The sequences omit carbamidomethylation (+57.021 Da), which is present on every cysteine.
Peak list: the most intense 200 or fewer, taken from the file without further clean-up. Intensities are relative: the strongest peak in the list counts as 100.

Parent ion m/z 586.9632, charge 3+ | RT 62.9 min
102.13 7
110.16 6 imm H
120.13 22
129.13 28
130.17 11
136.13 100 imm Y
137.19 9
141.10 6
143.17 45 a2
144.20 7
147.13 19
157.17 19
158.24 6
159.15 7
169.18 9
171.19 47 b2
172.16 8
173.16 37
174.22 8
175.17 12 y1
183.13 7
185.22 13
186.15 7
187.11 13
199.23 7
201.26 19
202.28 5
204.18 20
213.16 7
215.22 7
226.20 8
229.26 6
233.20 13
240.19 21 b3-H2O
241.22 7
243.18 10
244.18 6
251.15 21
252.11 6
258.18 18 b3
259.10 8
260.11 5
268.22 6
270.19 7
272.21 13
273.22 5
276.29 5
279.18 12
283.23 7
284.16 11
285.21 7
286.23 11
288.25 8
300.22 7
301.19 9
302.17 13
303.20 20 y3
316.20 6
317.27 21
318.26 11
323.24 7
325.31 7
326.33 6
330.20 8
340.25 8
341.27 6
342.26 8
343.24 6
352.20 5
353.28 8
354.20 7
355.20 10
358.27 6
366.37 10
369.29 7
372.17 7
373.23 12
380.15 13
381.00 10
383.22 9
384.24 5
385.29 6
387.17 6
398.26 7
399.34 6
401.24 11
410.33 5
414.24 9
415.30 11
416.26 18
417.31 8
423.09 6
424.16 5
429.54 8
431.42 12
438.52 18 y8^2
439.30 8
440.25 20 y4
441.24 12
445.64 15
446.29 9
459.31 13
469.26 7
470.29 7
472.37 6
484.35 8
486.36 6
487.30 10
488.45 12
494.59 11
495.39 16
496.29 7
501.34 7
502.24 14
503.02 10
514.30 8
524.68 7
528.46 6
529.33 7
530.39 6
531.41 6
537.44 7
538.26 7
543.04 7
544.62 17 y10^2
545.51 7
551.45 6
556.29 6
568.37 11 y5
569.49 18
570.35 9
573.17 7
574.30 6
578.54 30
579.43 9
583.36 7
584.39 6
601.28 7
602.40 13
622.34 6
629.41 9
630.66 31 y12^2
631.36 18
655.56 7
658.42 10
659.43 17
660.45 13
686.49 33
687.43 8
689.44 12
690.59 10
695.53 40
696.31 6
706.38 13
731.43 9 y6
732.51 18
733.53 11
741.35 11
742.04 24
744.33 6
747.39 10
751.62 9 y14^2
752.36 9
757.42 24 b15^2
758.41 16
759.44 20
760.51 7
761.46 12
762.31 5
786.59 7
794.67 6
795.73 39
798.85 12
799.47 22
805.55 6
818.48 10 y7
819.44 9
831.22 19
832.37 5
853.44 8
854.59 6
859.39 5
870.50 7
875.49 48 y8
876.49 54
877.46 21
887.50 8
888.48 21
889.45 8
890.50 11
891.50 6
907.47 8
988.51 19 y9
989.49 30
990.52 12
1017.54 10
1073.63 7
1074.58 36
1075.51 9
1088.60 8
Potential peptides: {"VASIEGDVLGSYQHGAR": 0.50, "VASLEGDVLGSYQHGAR": 0.50}
Neutral mass: 1757.868 Da

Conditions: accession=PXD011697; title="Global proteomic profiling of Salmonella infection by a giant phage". Recorded for this sample: organism: Salmonella enterica serovar Typhimurium; material: cells; medium: M9CA medium with glucose. Proteins were cut into peptides with trypsin. For these measurements the instrument was Orbitrap Fusion Lumos. Fragment masses are of low resolution, good to about 0.5 m/z.